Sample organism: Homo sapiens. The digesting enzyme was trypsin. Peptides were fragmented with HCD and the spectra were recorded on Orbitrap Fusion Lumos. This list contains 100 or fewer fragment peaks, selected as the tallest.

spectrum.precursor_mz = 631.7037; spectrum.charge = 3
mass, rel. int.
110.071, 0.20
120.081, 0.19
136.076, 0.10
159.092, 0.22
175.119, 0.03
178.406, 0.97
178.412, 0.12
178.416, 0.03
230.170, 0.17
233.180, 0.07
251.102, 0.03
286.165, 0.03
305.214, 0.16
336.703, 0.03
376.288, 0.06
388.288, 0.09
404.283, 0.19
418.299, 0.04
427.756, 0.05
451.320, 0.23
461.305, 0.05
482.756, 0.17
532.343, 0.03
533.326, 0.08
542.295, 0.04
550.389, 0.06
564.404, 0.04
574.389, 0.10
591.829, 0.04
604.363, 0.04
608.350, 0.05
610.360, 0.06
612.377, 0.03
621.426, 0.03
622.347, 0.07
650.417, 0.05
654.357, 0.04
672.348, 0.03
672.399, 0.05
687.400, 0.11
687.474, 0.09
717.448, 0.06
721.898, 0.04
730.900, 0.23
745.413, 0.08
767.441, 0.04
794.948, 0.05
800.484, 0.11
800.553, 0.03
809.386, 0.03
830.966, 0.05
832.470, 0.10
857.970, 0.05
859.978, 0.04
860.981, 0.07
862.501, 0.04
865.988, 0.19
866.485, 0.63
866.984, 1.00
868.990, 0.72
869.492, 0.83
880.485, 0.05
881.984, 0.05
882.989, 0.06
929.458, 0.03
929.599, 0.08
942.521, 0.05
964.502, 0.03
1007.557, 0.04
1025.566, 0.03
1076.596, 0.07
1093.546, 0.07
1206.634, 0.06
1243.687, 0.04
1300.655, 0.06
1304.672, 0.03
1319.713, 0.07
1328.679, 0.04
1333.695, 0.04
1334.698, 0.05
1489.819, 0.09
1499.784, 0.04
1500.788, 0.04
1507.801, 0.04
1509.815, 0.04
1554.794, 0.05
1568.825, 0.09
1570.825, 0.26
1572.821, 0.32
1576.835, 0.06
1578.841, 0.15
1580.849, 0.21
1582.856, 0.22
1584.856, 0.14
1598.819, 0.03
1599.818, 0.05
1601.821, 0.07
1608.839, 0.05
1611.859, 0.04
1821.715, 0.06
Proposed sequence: [+304.2071]-VGLLLEYEAQK[+304.2071] with a sodium ion in place of a proton (+21.982 Da) (unlocalised)
Conf.: weak, 40%
Lower-ranked matches: none in contention
Labelled peaks: 451.320 is y1, 650.417 is y3, 964.502 is y5, 482.756 is y5++, 1093.546 is y6, 1206.634 is y7, 1319.713 is y8, 1489.819 is y10, 745.413 is y10++, 404.283 is b1, 461.305 is b2, 574.389 is b3, 687.474 is b4, 800.553 is b5, 929.599 is b6, 1243.687 is b8, 376.288 is a1, 136.076 is Y immonium, 305.214 is tag ion